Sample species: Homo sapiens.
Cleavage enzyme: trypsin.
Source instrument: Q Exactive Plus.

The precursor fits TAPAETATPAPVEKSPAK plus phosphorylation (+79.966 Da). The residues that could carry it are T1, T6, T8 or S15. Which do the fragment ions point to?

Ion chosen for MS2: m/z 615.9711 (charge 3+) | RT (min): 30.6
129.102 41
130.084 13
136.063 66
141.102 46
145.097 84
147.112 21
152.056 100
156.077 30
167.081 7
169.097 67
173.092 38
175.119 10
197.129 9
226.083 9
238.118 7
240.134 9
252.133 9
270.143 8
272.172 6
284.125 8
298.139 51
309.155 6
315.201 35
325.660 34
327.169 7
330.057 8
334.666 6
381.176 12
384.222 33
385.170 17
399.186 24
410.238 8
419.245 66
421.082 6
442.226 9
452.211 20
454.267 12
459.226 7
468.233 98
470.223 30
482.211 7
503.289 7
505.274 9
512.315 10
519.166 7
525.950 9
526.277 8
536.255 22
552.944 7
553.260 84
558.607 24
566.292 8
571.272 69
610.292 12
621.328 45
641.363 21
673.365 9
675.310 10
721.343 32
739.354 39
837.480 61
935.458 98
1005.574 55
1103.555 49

The observation of y8 2+ at 468.233, y8 at 935.458 and y10 at 1103.555 is consistent with S15 and inconsistent with T8. y8 2+ at 468.233, b6 at 571.272 and y8 at 935.458 will fit S15 but will not fit T6. y8 2+ at 468.233, b6 at 571.272 and y8 at 935.458: consistent with S15, not with T1. The residue carrying it is S15: TAPAETATPAPVEKS(+79.97)PAK.

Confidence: 0.99
Peak labels: 129.102 y1-H2O, 130.084 y1-NH3, 141.102 internal-AP-CO, 145.097 a2, 147.112 y1, 169.097 internal-AP, 173.092 b2, 197.129 internal-PV, 240.134 internal-APA, 252.133 b3-H2O, 270.143 b3, 298.139 internal-PAE, 315.201 y3, 384.222 y4-H3PO4, 399.186 internal-PAET, 419.245 y8-H3PO4 2+, 442.226 a5, 452.211 b5-H2O, 454.267 internal-PVEK, 459.226 y8-H2O 2+, 468.233 y8 2+, 470.223 b5, 503.289 y10-H3PO4 2+, 512.315 y5-H3PO4, 553.260 b6-H2O, 558.607 y16 3+, 571.272 b6, 610.292 y5, 641.363 y6-H3PO4, 837.480 y8-H3PO4, 935.458 y8, 1005.574 y10-H3PO4, 1103.555 y10